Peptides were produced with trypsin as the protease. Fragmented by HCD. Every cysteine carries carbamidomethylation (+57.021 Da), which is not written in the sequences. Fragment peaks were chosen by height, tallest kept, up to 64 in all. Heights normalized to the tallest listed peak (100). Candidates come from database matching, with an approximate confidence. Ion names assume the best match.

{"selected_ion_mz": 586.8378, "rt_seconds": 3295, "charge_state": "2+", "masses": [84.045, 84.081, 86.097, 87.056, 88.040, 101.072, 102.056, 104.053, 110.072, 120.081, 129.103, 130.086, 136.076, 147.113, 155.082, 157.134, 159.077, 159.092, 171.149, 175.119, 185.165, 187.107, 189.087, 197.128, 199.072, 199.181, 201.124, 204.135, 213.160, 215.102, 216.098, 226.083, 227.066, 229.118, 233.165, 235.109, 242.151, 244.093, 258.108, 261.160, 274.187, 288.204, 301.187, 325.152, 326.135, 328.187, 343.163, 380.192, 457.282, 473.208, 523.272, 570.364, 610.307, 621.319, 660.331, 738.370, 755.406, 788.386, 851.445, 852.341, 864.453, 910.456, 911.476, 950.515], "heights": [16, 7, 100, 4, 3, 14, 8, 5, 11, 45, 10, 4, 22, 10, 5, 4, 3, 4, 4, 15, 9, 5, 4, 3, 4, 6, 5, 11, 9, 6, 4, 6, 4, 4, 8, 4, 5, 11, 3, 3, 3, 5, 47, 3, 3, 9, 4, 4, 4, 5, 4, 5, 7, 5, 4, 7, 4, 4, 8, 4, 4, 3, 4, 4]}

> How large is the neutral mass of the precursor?
By the relation M = (m/z − 1.00728) × 2, M is 1171.661 Da.

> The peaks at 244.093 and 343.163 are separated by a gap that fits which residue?
The residue mass of valine (V) is 99.068, which matches the gap of 99.070.

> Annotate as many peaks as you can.
imm. Q-NH3 at 84.045; imm. K-NH3 at 84.081; imm. L/I at 86.097; imm. D at 88.040; a1 at 101.072; imm. F at 120.081; y1-H2O at 129.103; y1-NH3 at 130.086; y1 at 147.113; PG internal at 155.082; y2-NH3 at 187.107; VP internal at 197.128; y2 at 204.135; DV internal at 215.102; a2 at 216.098; b2-H2O at 226.083; b2-NH3 at 227.066; FL-CO internal at 233.165; b2 at 244.093; FL internal at 261.160; y3 at 301.187; b3-H2O at 325.152; b3-NH3 at 326.135; b3 at 343.163; y5 at 457.282; b4-NH3 at 473.208; y6 at 570.364; b7-H2O at 755.406

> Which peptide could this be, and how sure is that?
QDVFLLGVPGK
Match probability: 0.99

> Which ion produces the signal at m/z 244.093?
At m/z 244.093 the ion is b2, which denotes the first 2 residues (QD), charge 1+.

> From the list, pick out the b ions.
b2 and b3.